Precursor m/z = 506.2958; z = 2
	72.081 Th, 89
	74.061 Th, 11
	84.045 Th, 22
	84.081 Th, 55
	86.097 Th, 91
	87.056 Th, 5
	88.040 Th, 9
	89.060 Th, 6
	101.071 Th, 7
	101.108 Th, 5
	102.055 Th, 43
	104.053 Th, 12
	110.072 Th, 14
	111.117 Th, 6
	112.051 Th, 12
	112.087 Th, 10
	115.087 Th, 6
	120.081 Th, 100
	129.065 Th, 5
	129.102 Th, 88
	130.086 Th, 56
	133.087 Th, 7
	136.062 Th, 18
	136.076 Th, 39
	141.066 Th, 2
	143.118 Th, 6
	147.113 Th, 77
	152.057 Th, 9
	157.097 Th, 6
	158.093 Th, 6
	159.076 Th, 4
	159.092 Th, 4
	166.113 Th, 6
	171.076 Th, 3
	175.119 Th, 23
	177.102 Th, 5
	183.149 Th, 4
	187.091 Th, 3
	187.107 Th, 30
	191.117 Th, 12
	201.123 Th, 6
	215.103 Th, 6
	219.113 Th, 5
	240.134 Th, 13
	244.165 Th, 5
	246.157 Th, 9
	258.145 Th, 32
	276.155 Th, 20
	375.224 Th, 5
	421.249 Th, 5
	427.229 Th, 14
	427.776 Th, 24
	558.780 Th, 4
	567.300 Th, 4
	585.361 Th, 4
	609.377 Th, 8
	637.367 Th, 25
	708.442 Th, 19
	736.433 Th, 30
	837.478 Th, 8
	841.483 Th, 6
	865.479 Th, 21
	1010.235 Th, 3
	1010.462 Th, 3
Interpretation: [Formyl]-ELRPIVEK
Est. probability: 65%
Close rivals: -
Neutral mass: 1010.577 Da
Annotated peaks: 147.113: y1+ +K, 276.155: y2+ +E, 375.224: y3+ +V, 585.361: y5+ +PI, 427.776: y7++ +LR, 427.229: b3+ +[Formyl]-ELR, 637.367: b5+ +PI, 736.433: b6+ +V, 865.479: b7+ +E, 129.102: y1-H2O+, 130.086: y1-NH3+, 258.145: y2-H2O+, 708.442: a6+, 837.478: a7+, 72.081: imm(V), 84.045: imm(E-H2O), 84.081: imm(K-NH3), 86.097: imm(L/I), 101.108: imm(K), 102.055: imm(E), 112.087: imm(R-NH3)

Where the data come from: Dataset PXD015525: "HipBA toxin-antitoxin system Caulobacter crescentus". Derived from Caulobacter vibrioides NA1000. Recorded for this sample: strain: NA1000; material: cells; genotype: wild type; time: exponential phase; medium: PYE; extract: SCX fraction, IMAC phosphopeptide enrichment. The proteins had been digested by trypsin. The instrument was Q Exactive, and the fragmentation method was HCD.